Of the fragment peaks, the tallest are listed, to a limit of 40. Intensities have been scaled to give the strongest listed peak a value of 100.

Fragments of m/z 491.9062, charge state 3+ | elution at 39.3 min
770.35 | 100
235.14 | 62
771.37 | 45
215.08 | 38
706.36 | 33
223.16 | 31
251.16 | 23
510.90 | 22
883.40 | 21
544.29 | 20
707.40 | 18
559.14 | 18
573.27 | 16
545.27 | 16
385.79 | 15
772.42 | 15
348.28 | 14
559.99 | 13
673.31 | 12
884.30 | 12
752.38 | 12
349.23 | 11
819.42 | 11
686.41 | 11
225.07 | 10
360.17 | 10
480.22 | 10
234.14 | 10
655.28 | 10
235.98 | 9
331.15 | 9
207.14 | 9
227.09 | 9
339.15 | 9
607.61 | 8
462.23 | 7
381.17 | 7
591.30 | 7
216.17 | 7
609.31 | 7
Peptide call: EINPHIPEYM(ox)SK
Posterior probability: 99%
Runners-up: n/a
Theoretical neutral mass: 1472.6970 Da; Matched intensity: 53%; Cleavages seen: 8 of 11; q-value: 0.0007; Precursor neutral mass: 1472.697 Da
What each peak is:
770.35 | 100 = y6
235.14 | 62 = ?
771.37 | 45 = y6 iso1
215.08 | 38 = a2
706.36 | 33 = ?
223.16 | 31 = ?
251.16 | 23 = ?
510.90 | 22 = y8^2
883.40 | 21 = y7
544.29 | 20 = y4
707.40 | 18 = ?
559.14 | 18 = y9^2
573.27 | 16 = b5-18
545.27 | 16 = ?
385.79 | 15 = y6^2
772.42 | 15 = ?
348.28 | 14 = ?
559.99 | 13 = ?
673.31 | 12 = y5
884.30 | 12 = y7 iso1
752.38 | 12 = ?
349.23 | 11 = ?
819.42 | 11 = ?
686.41 | 11 = b6-18
225.07 | 10 = b2-18
360.17 | 10 = ?
480.22 | 10 = ?
234.14 | 10 = y2
655.28 | 10 = y5-18 or b11-18^2
235.98 | 9 = ?
331.15 | 9 = ?
207.14 | 9 = ?
227.09 | 9 = ?
339.15 | 9 = b3-18
607.61 | 8 = ?
462.23 | 7 = ?
381.17 | 7 = y3
591.30 | 7 = b5
216.17 | 7 = ?
609.31 | 7 = ?

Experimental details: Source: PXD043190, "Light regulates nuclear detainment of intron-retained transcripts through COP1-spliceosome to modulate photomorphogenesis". The sample under study is from Arabidopsis thaliana. The sample: genotype: DCS5 overexpression (YFP tag); treatment: immunoprecipitation bait DCS5 (YFP tag). Digestion: trypsin. Fragment spectra were generated by HCD and measured on Orbitrap Fusion. The fragment scans are low resolution (about ±0.5 m/z).